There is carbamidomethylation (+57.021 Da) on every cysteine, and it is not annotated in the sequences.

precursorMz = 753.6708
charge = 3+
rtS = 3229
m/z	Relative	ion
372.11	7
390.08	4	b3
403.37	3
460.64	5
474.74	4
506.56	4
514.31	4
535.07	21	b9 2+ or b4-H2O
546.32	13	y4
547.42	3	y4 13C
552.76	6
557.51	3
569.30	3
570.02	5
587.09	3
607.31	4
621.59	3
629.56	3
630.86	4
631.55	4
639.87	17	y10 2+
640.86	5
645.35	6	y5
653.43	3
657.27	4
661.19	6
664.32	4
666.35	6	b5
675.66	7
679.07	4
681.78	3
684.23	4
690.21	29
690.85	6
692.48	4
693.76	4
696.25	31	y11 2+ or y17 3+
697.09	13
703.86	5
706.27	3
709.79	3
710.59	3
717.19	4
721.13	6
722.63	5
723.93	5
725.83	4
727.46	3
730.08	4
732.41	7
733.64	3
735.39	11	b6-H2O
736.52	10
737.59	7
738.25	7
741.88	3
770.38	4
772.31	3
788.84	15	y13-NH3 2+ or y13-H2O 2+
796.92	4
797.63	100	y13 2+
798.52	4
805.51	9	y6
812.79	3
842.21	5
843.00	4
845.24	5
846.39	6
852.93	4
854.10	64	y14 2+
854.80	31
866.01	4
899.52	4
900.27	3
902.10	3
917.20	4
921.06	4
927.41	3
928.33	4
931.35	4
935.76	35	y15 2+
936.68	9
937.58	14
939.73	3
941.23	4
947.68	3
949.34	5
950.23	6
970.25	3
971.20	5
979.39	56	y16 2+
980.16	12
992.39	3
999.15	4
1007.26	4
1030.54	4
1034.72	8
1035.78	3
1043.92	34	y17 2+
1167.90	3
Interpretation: [Acetyl]-MESYISDLSRDDCVYHAR (99%)
Modifications: acetylation on the N-terminus | Monoisotopic mass: 2257.9732 Da | Error: +7.7 ppm | Intensity explained: 49% | Bond coverage: 9 of 17 | Neutral mass: 2257.991 Da | Residues the ladder does not order: S6-L8, S9-D12, Y15-R18

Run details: The sample: organism: Thraustochytrium sp; strain: ATCC 26185; material: cells; treatment: NaCl 0 g/L. Proteolysis was carried out with trypsin. Fragmented by CID. Fragments were measured at unit resolution, so match them within 0.5 m/z.